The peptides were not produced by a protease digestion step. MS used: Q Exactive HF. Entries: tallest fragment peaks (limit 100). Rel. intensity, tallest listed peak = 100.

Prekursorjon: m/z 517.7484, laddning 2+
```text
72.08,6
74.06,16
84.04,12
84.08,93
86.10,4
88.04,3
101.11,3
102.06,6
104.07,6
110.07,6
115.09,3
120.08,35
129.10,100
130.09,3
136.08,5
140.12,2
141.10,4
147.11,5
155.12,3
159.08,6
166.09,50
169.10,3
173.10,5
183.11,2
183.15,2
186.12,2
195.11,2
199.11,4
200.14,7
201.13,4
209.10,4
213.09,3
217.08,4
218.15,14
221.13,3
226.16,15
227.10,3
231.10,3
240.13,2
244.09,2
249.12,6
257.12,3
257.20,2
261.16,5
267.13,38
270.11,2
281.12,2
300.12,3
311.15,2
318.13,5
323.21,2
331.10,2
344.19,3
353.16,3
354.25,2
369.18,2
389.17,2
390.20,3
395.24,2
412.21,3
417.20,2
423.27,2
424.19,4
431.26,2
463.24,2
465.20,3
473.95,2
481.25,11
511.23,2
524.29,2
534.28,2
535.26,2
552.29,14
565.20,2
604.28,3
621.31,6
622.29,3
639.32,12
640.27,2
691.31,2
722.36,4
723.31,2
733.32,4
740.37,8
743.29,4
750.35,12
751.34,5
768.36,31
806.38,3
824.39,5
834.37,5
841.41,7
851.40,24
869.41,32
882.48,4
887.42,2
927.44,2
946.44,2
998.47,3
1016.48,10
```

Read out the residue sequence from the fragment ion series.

In neutral form, the 2+ precursor at m/z 517.7484 has a mass of 1033.482 Da.

With water plus a proton (19.018) as the starting point, the y ladder from the C-terminus reads:
y1 166.09: +147.07 = F
y2 267.13: +101.04 = T
y? 691.31: +424.18 = an unassigned stretch
Difference between MH+ and the last y ion: 343.18 = an unassigned stretch

b-ion series, N-terminus onward, starting at 1.007 (a proton):
b? 344.19: +343.18 = an unassigned stretch
b? 481.25: +137.06 = H
b? 552.29: +71.04 = A
b? 639.32: +87.03 = S
b? 768.36: +129.04 = E
b? 869.41: +101.05 = T
From the last b ion up to MH+ less water: 147.07 = F

Reading, N- to C-terminus: {343.18}HASETF (unresolved stretches are given as masses).

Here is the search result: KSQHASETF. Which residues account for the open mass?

The gap of 343.18 is KSQ, calculated 343.186.
Peptide mass: 1033.483 Da (calculated).

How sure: confident
Ion assignments: 84.08 [imm K-NH3] | 166.09 [y1] | 267.13 [y2] | 120.08 [imm F] | 869.41 [b8] | 768.36 [b7] | 851.40 [b8-H2O] | 74.06 [imm T] | 552.29 [b5] | 750.35 [b7-H2O] | 639.32 [b6] | 84.04 [imm E-H2O] | 481.25 [b4] | 740.37 [a7] | 841.41 [a8] | 249.12 [y2-H2O] | 110.07 [imm H] | 102.06 [imm E] | 621.31 [b6-H2O] | 318.13 [SET internal] | 751.34 [b7-NH3] | 199.11 [b2-NH3] | 424.19 [SQHA internal] | 101.11 [a1] | 300.12 [SET-H2O internal] | 353.16 [SQH internal] | 344.19 [b3] | 465.20 [y4-H2O] | 622.29 [b6-NH3] | 691.31 [y6] | 535.26 [b5-NH3] | 524.29 [a5] | 534.28 [b5-H2O] | 463.24 [b4-H2O] | 389.17 [ASET internal]